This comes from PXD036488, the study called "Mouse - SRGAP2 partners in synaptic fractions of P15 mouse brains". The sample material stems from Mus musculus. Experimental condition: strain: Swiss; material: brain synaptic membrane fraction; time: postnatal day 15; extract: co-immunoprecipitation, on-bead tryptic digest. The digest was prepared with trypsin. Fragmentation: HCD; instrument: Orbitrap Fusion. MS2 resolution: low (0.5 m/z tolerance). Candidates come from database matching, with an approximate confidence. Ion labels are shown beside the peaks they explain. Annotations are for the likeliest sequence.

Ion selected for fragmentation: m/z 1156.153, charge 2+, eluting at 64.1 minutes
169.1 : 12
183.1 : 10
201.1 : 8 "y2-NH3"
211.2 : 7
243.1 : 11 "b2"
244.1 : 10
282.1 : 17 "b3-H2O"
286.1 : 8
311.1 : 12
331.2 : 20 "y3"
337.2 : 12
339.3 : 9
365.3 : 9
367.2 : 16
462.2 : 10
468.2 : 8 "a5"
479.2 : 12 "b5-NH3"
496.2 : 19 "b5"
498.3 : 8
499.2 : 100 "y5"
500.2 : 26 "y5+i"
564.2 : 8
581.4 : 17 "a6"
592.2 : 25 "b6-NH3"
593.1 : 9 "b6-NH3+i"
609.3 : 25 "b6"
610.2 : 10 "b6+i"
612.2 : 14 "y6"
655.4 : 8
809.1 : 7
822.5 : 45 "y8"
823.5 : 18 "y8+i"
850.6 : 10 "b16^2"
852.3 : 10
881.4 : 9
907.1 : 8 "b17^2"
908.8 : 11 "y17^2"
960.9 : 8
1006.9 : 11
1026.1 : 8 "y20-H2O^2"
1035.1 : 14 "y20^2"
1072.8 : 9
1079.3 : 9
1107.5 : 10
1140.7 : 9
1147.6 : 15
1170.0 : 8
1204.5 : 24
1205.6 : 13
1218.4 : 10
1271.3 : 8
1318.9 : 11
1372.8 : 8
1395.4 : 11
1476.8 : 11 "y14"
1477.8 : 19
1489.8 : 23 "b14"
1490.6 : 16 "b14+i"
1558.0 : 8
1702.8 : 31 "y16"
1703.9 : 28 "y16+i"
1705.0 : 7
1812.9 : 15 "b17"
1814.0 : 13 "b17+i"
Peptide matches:
1. NQGPVIPEPVKSQDPIIPALAK: 90%
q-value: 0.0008 | Protein: Microtubule-associated protein 6 (Map6, Q7TSJ2) | Location: 797-818 | Organism: Mus musculus | Observed mass: 2310.291 Da | Residues the ladder does not order: N1-Q2, G3-V5, P7-E8, P9-D14, P15-I16, P18-A19, L20-K22